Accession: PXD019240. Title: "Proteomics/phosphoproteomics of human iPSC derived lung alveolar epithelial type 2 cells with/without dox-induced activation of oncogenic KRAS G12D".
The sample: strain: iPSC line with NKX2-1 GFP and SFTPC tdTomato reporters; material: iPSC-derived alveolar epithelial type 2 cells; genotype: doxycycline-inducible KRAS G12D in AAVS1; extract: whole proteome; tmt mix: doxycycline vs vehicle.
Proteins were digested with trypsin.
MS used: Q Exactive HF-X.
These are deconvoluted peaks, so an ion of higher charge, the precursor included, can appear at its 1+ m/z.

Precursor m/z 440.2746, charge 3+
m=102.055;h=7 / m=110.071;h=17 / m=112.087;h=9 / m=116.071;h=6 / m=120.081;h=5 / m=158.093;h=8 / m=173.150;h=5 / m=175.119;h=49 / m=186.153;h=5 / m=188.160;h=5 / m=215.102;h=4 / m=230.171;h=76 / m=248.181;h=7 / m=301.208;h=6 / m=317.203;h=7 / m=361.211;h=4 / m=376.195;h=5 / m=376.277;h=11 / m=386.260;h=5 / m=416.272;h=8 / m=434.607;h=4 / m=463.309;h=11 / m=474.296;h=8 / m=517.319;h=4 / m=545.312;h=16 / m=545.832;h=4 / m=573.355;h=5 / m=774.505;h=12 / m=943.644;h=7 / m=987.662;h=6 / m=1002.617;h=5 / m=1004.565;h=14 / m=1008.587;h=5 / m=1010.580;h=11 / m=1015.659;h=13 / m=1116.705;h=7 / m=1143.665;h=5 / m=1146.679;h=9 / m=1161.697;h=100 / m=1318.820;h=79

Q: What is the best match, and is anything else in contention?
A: [TMT6plex]-SVELK[TMT6plex]ER [very high]

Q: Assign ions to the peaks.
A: 102.055 -> immonium E, 112.087 -> immonium R-NH3, 158.093 -> y1-NH3, 175.119 -> y1, 230.171 -> intact tag, 317.203 -> b1, 416.272 -> b2, 517.319 -> a3, 545.312 -> b3, 774.505 -> y4, 987.662 -> a5, 1002.617 -> y6, 1015.659 -> b5, 1318.820 -> p

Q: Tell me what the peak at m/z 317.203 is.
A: The signal at m/z 317.203 is annotated b1: the first residue (S), charge 1+.

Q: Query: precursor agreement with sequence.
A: That is an error of -0.2 ppm, since the calculated m/z is 440.2747.